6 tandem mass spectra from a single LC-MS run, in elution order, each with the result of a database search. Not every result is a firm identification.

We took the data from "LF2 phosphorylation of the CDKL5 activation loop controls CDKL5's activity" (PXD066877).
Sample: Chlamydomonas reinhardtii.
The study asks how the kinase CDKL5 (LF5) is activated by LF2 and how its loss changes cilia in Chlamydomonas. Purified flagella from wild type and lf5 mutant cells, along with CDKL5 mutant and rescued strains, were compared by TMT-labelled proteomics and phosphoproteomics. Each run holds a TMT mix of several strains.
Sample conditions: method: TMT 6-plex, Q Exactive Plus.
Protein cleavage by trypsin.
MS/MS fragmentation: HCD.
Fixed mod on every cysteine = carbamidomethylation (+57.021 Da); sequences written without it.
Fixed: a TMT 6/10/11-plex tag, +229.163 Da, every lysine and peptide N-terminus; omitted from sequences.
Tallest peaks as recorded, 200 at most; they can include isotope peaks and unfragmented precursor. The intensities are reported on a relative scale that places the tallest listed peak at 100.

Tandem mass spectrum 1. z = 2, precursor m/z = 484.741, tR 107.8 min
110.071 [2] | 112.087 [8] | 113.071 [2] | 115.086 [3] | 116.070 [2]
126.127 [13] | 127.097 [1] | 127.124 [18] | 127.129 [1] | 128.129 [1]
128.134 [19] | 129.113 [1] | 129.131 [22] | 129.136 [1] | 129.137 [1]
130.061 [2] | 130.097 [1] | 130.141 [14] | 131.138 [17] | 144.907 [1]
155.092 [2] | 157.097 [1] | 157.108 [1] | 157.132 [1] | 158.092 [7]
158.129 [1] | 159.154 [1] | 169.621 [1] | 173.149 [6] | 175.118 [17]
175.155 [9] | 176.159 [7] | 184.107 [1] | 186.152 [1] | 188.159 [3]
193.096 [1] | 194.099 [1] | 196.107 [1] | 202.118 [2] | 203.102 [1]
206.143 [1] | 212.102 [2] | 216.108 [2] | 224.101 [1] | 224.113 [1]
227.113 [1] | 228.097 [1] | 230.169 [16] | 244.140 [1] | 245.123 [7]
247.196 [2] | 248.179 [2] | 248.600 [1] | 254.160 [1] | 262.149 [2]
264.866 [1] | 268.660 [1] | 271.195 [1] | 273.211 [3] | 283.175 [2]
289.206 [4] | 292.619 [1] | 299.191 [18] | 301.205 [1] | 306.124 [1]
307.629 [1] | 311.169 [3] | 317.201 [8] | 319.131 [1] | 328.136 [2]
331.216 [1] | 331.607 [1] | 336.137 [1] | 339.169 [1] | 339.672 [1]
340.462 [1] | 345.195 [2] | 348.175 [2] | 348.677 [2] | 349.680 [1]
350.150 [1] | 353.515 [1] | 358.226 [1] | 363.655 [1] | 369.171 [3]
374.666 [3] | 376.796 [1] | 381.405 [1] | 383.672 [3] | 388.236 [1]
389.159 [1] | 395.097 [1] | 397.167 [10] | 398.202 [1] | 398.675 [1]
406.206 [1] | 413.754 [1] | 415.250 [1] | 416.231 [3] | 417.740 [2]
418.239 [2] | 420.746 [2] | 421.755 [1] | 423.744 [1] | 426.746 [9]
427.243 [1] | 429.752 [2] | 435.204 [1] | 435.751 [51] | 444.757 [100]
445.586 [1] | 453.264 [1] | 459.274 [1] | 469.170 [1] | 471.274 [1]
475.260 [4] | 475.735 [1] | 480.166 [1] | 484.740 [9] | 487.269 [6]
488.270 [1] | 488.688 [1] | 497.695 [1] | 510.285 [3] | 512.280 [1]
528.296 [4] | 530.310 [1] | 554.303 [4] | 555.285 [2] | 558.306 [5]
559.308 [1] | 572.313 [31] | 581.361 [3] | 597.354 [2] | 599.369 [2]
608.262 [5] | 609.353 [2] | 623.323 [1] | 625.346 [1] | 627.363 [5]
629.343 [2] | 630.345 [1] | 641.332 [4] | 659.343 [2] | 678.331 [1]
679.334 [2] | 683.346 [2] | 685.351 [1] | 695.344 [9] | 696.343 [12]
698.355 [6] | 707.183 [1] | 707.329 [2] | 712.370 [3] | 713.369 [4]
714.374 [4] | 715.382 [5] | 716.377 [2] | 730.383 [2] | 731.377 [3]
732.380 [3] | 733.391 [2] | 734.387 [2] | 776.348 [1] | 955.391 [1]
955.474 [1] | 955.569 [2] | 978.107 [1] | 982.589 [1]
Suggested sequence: S[+79.9663]PGGVSR (confident, 99%)
Molecular formula: C34[13C]4H67N11[15N]O15P
Taxon: Chlamydomonas reinhardtii
Precursor neutral mass: 967.467 Da
Stretches of unproven order: none
Fragment ions: 175.118 [y1], 262.149 [y2], 418.239 [y4], 475.260 [y5], 572.313 [y6], 397.167 [b1], 608.262 [b4], 707.329 [b5], 157.108 [y1-H2O], 158.092 [y1-NH3], 244.140 [y2-H2O], 245.123 [y2-NH3], 554.303 [y6-H2O], 555.285 [y6-NH3], 453.264 [b3-H3PO4], 510.285 [b4-H3PO4], 609.353 [b5-H3PO4], 776.348 [b6-H2O], 369.171 [a1], 679.334 [a5], 435.751 [parent-H3PO4^2], 475.735 [parent-H2O^2], 484.740 [parent^2], 212.102 [int PGG], 311.169 [int PGGV], 398.202 [int PGGVS], 112.087 [imm R-NH3], 129.113 [imm R], 230.169 [tag ion], 126.127 [reporter], 127.124 [reporter], 127.129 [reporter], 128.129 [reporter], 128.134 [reporter], 129.131 [reporter], 129.136 [reporter], 129.137 [reporter], 130.141 [reporter], 131.138 [reporter]

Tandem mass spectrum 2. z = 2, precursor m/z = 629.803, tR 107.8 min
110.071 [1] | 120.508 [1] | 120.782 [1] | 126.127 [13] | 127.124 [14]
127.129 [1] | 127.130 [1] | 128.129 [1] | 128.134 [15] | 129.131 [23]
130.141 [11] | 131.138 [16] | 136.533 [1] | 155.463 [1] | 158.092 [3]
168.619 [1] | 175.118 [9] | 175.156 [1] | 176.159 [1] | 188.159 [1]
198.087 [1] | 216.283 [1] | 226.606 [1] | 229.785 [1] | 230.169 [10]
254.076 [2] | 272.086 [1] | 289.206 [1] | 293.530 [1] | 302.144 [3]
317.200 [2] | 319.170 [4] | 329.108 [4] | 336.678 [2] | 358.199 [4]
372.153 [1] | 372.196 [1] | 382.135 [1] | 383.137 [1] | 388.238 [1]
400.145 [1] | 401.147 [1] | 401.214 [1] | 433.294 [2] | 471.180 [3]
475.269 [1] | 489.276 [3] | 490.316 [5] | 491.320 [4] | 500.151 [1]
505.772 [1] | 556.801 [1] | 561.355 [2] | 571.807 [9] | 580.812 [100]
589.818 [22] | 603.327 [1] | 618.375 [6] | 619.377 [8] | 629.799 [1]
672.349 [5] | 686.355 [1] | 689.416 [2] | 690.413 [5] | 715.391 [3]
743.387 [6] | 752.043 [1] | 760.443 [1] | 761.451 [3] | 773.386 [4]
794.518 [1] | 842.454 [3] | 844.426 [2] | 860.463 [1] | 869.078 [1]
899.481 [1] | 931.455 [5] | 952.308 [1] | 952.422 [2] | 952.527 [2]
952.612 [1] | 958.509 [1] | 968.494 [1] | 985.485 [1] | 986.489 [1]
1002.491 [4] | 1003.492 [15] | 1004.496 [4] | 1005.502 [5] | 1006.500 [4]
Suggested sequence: SASQS[+79.9663]AVGSR (confident, 99%)
Molecular formula: C44[13C]4H85N15[15N]O21P
Taxon: Chlamydomonas reinhardtii
Precursor neutral mass: 1257.591 Da
Stretches of unproven order: A6-V7, G8-S9
Fragment ions: 175.118 [y1], 319.170 [y3], 489.276 [y5], 317.200 [b1], 388.238 [b2], 475.269 [b3], 603.327 [b4], 158.092 [y1-NH3], 302.144 [y3-NH3], 401.214 [y4-NH3], 686.355 [y7-H3PO4], 773.386 [y8-H3PO4], 844.426 [y9-H3PO4], 672.349 [b5-H3PO4], 743.387 [b6-H3PO4], 842.454 [b7-H3PO4], 899.481 [b8-H3PO4], 289.206 [a1], 580.812 [parent-H3PO4^2], 629.799 [parent^2], 230.169 [tag ion], 126.127 [reporter], 127.124 [reporter], 127.129 [reporter], 127.130 [reporter], 128.129 [reporter], 128.134 [reporter], 129.131 [reporter], 130.141 [reporter], 131.138 [reporter]

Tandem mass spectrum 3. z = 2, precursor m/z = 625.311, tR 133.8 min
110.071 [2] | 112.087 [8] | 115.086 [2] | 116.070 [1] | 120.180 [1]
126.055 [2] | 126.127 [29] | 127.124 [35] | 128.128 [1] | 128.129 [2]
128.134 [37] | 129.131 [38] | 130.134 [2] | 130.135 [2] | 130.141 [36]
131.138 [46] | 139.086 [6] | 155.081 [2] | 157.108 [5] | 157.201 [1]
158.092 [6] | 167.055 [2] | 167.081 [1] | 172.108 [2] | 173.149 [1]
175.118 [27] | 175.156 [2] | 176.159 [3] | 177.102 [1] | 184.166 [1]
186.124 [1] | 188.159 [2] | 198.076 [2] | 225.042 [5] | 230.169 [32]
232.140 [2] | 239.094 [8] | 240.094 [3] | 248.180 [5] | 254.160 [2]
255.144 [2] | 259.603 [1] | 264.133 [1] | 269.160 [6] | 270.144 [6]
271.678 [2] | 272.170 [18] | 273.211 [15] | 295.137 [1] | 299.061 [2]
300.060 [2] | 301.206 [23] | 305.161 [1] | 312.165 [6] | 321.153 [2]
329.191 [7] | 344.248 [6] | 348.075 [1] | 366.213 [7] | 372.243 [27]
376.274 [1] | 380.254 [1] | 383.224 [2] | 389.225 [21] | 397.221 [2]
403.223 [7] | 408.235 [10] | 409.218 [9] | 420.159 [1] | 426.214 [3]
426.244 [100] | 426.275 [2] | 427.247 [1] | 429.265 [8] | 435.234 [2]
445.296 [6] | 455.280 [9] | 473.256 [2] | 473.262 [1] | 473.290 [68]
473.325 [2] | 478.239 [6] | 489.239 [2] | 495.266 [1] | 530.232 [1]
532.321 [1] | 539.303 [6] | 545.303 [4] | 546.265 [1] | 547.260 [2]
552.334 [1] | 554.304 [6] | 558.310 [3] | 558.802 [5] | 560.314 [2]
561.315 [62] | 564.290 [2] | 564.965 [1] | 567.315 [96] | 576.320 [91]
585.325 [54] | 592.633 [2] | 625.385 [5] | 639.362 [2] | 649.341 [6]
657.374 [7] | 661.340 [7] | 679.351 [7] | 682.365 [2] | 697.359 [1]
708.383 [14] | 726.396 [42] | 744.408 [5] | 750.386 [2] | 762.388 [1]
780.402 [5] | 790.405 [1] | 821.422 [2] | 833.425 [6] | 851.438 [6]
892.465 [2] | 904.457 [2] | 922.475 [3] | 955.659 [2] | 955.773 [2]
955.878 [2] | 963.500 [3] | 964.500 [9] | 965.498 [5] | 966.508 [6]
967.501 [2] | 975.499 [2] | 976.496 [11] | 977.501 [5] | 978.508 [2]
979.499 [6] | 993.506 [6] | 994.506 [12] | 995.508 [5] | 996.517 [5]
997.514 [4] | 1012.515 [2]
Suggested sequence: AATPSS[+79.9663]PPGR (confident, 98%)
Molecular formula: C47[13C]4H86N14[15N]O19P
Taxon: Chlamydomonas reinhardtii
Precursor neutral mass: 1248.607 Da
Stretches of unproven order: P4-S5
Fragment ions: 175.118 [y1], 232.140 [y2], 329.191 [y3], 426.244 [y4], 301.206 [b1], 372.243 [b2], 473.290 [b3], 657.374 [b5], 157.108 [y1-H2O], 158.092 [y1-NH3], 312.165 [y3-NH3], 408.235 [y4-H2O], 409.218 [y4-NH3], 495.266 [y5-H3PO4], 679.351 [y7-H3PO4], 780.402 [y8-H3PO4], 851.438 [y9-H3PO4], 455.280 [b3-H2O], 552.334 [b4-H2O], 639.362 [b5-H2O], 726.396 [b6-H3PO4], 273.211 [a1], 344.248 [a2], 445.296 [a3], 576.320 [parent-H3PO4^2], 155.081 [int PG], 270.144 [int ATP], 112.087 [imm R-NH3], 230.169 [tag ion], 126.127 [reporter], 127.124 [reporter], 128.128 [reporter], 128.129 [reporter], 128.134 [reporter], 129.131 [reporter], 130.134 [reporter], 130.135 [reporter], 130.141 [reporter], 131.138 [reporter], 427.247 [y4 isotope]

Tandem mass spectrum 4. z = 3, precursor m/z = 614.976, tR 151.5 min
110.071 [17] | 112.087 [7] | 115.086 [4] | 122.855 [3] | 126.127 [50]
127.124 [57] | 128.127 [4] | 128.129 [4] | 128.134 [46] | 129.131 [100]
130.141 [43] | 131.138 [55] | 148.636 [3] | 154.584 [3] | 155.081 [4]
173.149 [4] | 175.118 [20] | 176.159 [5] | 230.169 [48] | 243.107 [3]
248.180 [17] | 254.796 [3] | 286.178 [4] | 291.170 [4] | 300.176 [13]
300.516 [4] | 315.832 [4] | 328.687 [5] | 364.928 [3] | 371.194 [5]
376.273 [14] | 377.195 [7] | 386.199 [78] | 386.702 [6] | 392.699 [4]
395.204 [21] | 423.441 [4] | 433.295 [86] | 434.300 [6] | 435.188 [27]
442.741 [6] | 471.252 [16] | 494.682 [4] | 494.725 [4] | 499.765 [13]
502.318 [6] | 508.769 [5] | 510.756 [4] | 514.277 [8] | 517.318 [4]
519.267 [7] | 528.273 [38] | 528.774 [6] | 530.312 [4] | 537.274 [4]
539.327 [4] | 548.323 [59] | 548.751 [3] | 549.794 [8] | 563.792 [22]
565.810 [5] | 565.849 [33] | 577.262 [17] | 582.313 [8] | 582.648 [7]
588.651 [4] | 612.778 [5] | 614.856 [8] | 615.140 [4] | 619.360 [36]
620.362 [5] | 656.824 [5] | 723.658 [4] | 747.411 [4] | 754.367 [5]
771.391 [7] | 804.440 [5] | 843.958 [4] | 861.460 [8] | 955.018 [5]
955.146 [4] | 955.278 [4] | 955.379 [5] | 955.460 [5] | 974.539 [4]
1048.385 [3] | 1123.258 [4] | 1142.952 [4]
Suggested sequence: RGSS[+79.9663]GDLGGGAADGK (leaning, 75%) or RGS[+79.9663]SGDLGGGAADGK (doubtful, 25%)
The doubt is over which residue is modified.
Taxon: Chlamydomonas reinhardtii
Precursor neutral mass: 1841.906 Da
Fragment ions for the leading candidate: 376.273 [y1], 433.295 [y2], 548.323 [y3], 619.360 [y4], 747.411 [y6], 804.440 [y7], 861.460 [y8], 974.539 [y9], 435.188 [b6^2], 548.751 [b9^2], 577.262 [b10^2], 612.778 [b11^2], 530.312 [y3-H2O], 300.176 [b4-H3PO4^2], 328.687 [b5-H3PO4^2], 771.391 [b6-H3PO4], 386.199 [b6-H3PO4^2], 442.741 [b7-H3PO4^2], 471.252 [b8-H3PO4^2], 499.765 [b9-H3PO4^2], 528.273 [b10-H3PO4^2], 563.792 [b11-H3PO4^2], 656.824 [b13-H3PO4^2], 582.313 [parent-H3PO4^3], 243.107 [int GGGA], 112.087 [imm R-NH3], 230.169 [tag ion], 126.127 [reporter], 127.124 [reporter], 128.127 [reporter], 128.129 [reporter], 128.134 [reporter], 129.131 [reporter], 130.141 [reporter], 131.138 [reporter], 386.702 [b6-H3PO4^2 isotope], 434.300 [y2 isotope], 528.774 [b10-H3PO4^2 isotope], 582.648 [parent-H3PO4^3 isotope], 620.362 [y4 isotope]

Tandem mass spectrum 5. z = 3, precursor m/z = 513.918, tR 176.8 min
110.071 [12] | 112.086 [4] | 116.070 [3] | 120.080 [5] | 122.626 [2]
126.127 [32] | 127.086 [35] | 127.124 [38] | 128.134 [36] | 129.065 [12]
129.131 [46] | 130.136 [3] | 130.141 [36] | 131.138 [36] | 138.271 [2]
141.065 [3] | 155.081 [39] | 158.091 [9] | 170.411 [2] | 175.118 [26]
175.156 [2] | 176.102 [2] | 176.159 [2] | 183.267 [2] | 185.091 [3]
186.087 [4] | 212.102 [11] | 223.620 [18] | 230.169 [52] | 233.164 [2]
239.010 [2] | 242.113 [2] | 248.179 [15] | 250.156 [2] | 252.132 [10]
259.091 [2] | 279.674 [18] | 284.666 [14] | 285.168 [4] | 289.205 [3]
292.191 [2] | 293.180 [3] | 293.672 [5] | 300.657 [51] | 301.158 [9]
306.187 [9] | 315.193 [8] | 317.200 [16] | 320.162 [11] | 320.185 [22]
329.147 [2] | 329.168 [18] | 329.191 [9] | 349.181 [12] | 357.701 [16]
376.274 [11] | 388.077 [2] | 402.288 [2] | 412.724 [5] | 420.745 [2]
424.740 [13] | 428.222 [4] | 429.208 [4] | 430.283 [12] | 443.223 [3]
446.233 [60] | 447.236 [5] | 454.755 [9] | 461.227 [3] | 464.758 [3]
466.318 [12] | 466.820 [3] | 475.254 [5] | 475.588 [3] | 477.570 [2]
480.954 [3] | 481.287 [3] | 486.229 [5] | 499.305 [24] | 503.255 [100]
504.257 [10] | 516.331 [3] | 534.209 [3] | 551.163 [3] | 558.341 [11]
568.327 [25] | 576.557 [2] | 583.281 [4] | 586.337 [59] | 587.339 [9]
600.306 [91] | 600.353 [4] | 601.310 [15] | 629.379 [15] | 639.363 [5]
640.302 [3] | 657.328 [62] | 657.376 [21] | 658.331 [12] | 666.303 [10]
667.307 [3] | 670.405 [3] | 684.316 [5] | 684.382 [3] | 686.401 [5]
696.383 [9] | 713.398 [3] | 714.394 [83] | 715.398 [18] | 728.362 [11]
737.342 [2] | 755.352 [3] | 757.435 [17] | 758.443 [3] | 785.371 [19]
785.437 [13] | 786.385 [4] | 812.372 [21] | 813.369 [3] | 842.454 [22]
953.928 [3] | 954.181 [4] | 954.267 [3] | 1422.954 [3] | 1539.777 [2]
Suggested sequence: SLS[+79.9663]SAGAGPGPSSR (confident, 98%)
Molecular formula: C57[13C]4H104N18[15N]O25P
Taxon: Chlamydomonas reinhardtii
Precursor neutral mass: 1538.732 Da
Stretches of unproven order: S3-S4
Fragment ions: 175.118 [y1], 349.181 [y3], 446.233 [y4], 223.620 [y4^2], 503.255 [y5], 252.132 [y5^2], 600.306 [y6], 300.657 [y6^2], 657.328 [y7], 329.168 [y7^2], 728.362 [y8], 317.200 [b1], 430.283 [b2], 684.316 [b4], 755.352 [b5], 812.372 [b6], 158.091 [y1-NH3], 428.222 [y4-H2O], 429.208 [y4-NH3], 486.229 [y5-NH3], 583.281 [y6-NH3], 640.302 [y7-NH3], 320.162 [y7-H2O^2], 499.305 [b3-H3PO4], 586.337 [b4-H3PO4], 666.303 [b4-H2O], 657.376 [b5-H3PO4], 737.342 [b5-H2O], 714.394 [b6-H3PO4], 785.437 [b7-H3PO4], 842.454 [b8-H3PO4], 289.205 [a1], 402.288 [a2], 127.086 [int GP-CO], 129.065 [int AG], 155.081 [int GP], 185.091 [int PS], 186.087 [int GAG], 212.102 [int GPG], 242.113 [int GPS], 112.086 [imm R-NH3], 230.169 [tag ion], 126.127 [reporter], 127.124 [reporter], 128.134 [reporter], 129.131 [reporter], 130.136 [reporter], 130.141 [reporter], 131.138 [reporter], 301.158 [y6^2 isotope], 447.236 [y4 isotope], 504.257 [y5 isotope], 587.339 [b4-H3PO4 isotope], 601.310 [y6 isotope], 658.331 [y7 isotope], 667.307 [b4-H2O isotope], 715.398 [b6-H3PO4 isotope], 813.369 [b6 isotope]

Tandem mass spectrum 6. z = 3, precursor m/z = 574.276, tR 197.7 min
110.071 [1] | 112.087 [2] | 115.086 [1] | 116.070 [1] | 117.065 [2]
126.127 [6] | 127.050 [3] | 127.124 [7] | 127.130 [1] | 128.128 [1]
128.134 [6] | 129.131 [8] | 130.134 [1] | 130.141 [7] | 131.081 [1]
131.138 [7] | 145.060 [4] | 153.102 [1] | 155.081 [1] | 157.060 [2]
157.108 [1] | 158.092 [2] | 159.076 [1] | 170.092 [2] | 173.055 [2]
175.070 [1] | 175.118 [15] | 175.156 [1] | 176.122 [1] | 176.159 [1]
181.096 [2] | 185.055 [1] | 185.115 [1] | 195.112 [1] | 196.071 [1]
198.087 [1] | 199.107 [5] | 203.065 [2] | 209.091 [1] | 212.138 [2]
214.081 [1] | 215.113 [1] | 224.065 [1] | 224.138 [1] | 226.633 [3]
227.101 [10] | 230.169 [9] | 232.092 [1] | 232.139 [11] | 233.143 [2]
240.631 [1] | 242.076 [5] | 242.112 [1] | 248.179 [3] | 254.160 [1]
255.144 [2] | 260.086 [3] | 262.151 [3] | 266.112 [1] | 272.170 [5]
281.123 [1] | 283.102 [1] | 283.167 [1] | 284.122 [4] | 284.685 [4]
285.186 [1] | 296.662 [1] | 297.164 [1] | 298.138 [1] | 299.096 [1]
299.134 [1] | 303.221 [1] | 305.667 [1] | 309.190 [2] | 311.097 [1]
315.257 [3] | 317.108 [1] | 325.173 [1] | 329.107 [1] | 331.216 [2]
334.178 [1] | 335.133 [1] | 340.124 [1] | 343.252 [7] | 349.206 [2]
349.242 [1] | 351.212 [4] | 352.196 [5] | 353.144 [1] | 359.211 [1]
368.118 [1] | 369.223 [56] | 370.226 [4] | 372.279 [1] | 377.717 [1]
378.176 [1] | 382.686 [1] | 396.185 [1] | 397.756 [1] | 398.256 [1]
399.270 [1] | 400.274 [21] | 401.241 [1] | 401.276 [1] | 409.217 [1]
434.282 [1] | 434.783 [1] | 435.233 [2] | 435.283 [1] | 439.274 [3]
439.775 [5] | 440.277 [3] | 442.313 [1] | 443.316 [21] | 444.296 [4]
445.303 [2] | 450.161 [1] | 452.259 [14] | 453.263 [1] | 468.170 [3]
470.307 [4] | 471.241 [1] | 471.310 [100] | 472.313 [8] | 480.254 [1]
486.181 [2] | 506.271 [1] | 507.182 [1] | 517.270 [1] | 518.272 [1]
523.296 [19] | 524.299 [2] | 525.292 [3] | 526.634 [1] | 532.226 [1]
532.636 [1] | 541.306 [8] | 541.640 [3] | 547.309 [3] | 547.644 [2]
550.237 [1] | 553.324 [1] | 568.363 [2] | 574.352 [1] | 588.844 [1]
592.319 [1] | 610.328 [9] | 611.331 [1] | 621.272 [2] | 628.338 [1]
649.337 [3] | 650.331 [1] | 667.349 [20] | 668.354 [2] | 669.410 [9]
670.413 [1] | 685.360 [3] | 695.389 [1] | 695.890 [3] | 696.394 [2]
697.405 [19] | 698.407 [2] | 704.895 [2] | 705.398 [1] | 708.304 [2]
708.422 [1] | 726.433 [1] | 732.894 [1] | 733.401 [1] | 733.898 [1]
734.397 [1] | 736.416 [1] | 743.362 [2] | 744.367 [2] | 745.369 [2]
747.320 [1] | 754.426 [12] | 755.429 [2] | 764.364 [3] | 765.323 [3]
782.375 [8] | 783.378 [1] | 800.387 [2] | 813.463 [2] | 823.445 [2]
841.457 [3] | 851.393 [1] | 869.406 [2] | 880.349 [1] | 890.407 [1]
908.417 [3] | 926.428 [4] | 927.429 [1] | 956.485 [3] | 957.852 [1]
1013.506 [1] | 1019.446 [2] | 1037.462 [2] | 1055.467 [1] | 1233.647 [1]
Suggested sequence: LGAPEGSDGSAT[+79.9663]PPR (confident, 99%)
Molecular formula: C66[13C]4H115N19[15N]O28P
Taxon: Chlamydomonas reinhardtii
Precursor neutral mass: 1719.806 Da
Stretches of unproven order: none
Fragment ions: 175.118 [y1], 272.170 [y2], 369.223 [y3], 185.115 [y3^2], 550.237 [y4], 621.272 [y5], 708.304 [y6], 765.323 [y7], 880.349 [y8], 343.252 [b1], 400.274 [b2], 471.310 [b3], 568.363 [b4], 697.405 [b5], 754.426 [b6], 841.457 [b7], 956.485 [b8], 1013.506 [b9], 157.108 [y1-H2O], 158.092 [y1-NH3], 254.160 [y2-H2O], 255.144 [y2-NH3], 351.212 [y3-H2O], 352.196 [y3-NH3], 452.259 [y4-H3PO4], 532.226 [y4-H2O], 226.633 [y4-H3PO4^2], 523.296 [y5-H3PO4], 262.151 [y5-H3PO4^2], 610.328 [y6-H3PO4], 305.667 [y6-H3PO4^2], 667.349 [y7-H3PO4], 747.320 [y7-H2O], 334.178 [y7-H3PO4^2], 782.375 [y8-H3PO4], 869.406 [y9-H3PO4], 926.428 [y10-H3PO4], 1055.467 [y11-H3PO4], 736.416 [b6-H2O], 823.445 [b7-H2O], 315.257 [a1], 372.279 [a2], 443.316 [a3], 669.410 [a5], 726.433 [a6], 813.463 [a7], 117.065 [int GS-CO], 127.050 [int GS-H2O], 131.081 [int SA-CO], 145.060 [int GS], 159.076 [int SA], 173.055 [int DG], 175.070 [int SD-CO], 185.055 [int SD-H2O], 195.112 [int PP], 199.107 [int PE-CO], 203.065 [int SD], 209.091 [int PE-H2O], 227.101 [int PE], 242.076 [int GSD-H2O], 260.086 [int GSD], 266.112 [int PEG-H2O], 284.122 [int PEG], 298.138 [int APE], 317.108 [int GSDG], 486.181 [int PEGSD], 112.087 [imm R-NH3], 230.169 [tag ion], 126.127 [reporter], 127.124 [reporter], 127.130 [reporter], 128.128 [reporter], 128.134 [reporter], 129.131 [reporter], 130.134 [reporter], 130.141 [reporter], 131.138 [reporter], 176.122 [y1 isotope], 370.226 [y3 isotope], 401.276 [b2 isotope], 453.263 [y4-H3PO4 isotope], 472.313 [b3 isotope], 524.299 [y5-H3PO4 isotope], 611.331 [y6-H3PO4 isotope], 668.354 [y7-H3PO4 isotope], 670.413 [a5 isotope], 698.407 [b5 isotope], 755.429 [b6 isotope], 783.378 [y8-H3PO4 isotope], 927.429 [y10-H3PO4 isotope]